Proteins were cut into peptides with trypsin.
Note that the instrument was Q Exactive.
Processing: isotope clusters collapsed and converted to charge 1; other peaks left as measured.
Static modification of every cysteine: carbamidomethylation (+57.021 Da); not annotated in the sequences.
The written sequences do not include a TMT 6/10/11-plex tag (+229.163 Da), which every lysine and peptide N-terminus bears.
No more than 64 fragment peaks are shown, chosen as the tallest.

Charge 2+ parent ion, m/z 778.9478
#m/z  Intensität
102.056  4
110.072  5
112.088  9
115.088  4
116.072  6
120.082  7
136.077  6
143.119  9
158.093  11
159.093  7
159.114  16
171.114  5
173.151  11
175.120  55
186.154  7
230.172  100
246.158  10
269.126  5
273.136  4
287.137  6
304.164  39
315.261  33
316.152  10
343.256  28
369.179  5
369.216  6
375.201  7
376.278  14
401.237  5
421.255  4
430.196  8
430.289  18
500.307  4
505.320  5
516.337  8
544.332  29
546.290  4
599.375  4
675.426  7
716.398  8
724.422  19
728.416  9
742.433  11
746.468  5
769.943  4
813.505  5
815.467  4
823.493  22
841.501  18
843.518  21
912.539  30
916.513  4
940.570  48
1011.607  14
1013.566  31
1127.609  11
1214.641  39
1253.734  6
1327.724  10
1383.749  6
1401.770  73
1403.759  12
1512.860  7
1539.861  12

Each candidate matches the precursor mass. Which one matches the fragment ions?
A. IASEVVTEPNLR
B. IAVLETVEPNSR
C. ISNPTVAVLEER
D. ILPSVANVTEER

Choose C, ISNPTVAVLEER. Per candidate, the matched b and y ions number 3 for A, 3 for B, 17 for C and 5 for D.

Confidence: confident
Ions assigned: 102.06 [Imm-E]; 112.09 [Imm-R-NH3]; 143.12 [VA-CO internal]; 158.09 [y1-NH3]; 171.11 [VA internal]; 175.12 [y1]; 230.17 [cleaved tag]; 287.14 [y2-NH3]; 304.16 [y2]; 315.26 [a1]; 343.26 [b1]; 369.22 [PTVA internal]; 430.29 [b2]; 516.34 [a3]; 544.33 [b3]; 546.29 [y4]; 716.40 [y6]; 724.42 [b5-H2O]; 742.43 [b5]; 769.94 [precursor-H2O²⁺]; 813.51 [a6]; 815.47 [y7]; 823.49 [b6-H2O]; 841.50 [b6]; 912.54 [b7]; 916.51 [y8]; 1011.61 [b8]; 1013.57 [y9]; 1127.61 [y10]; 1214.64 [y11]; 1253.73 [b10]